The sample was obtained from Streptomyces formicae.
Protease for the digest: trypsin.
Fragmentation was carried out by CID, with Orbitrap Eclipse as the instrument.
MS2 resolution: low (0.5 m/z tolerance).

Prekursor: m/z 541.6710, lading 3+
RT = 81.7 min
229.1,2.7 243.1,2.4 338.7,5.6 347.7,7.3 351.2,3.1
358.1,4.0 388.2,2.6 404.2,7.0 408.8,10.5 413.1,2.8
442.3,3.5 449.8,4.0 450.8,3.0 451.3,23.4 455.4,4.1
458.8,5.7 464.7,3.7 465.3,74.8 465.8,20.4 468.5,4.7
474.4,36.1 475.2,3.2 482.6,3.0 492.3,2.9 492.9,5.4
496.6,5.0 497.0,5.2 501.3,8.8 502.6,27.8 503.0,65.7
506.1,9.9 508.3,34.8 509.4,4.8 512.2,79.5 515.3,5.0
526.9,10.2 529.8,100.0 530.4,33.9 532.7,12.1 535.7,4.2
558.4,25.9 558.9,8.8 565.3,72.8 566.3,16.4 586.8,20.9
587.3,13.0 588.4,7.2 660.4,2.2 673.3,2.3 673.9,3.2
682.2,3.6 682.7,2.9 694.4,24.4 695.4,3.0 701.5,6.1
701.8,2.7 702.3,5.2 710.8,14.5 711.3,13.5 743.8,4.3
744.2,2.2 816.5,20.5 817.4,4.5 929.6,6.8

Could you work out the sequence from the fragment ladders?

Converting the precursor at m/z 541.6710 (3+) to neutral mass gives 1621.991 Da.

y ladder, read from the C-terminal end, beginning with water plus a proton (19.018):
y1 451.3: +432.3 = K(+304.21)
y2 508.3: +57.0 = G
y3 565.3: +57.0 = G
y4 694.4: +129.1 = E
Between the last y ion and the whole peptide (MH+): 928.6 = an open gap

b ladder (N-terminus first), start = proton (1.007):
b? 701.5: +700.5 = an open gap
b? 816.5: +115.0 = D
b? 929.6: +113.1 = L/I

That gives [700.5]DLEGGK(+304.21); these steps do not settle the rest. L is written for L/I.

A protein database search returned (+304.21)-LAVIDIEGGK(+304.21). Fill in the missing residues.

700.5 = (+304.21)-LAVI (calculated 700.481)
Peptide mass: 1621.990 Da (calculated).

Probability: 99%
Explained peaks: 451.3 = y1, 508.3 = y2, 565.3 = y3, 694.4 = y4, 404.2 = y5^2, 701.5 = b4, 816.5 = b5, 408.8 = b5^2, 929.6 = b6, 465.3 = b6^2, 529.8 = b7^2, 558.4 = b8^2, 586.8 = b9^2, 509.4 = y2+i, 566.3 = y3+i, 695.4 = y4+i, 817.4 = b5+i